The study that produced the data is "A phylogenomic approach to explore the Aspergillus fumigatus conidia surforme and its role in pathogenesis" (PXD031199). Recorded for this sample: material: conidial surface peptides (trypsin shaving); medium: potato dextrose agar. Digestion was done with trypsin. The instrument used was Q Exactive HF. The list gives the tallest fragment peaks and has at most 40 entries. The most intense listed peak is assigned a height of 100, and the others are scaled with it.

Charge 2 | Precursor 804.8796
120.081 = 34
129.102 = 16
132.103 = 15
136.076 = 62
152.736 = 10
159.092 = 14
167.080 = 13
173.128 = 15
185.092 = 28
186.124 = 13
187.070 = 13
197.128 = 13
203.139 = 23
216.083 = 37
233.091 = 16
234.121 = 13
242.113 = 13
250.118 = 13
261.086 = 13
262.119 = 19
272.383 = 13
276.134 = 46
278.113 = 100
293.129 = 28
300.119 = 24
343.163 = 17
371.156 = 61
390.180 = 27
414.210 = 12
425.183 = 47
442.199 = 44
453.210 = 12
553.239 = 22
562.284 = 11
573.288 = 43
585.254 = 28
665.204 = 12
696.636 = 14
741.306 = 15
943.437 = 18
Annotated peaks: 132.103 -> y1, 203.139 -> y2, 573.288 -> y6, 943.437 -> y10, 278.113 -> b2, 425.183 -> b3, 553.239 -> b4, 261.086 -> b2-NH3, 250.118 -> a2, 242.113 -> internal PSG, 300.119 -> internal PSD, 371.156 -> internal PSDA, 390.180 -> internal NFQ, 120.081 -> imm. F, 136.076 -> imm. Y
Peptide: YNFQIPSDAPSGEAL
Match confidence: very strong
Mods: none
Chemical formula: C72H105N17O25
Matched intensity: 52%
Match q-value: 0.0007
Precursor neutral mass: 1607.745 Da
Cleavage: one end was not made by the enzyme
Order taken from the database: Y1-N2, P6-A9, P10-E13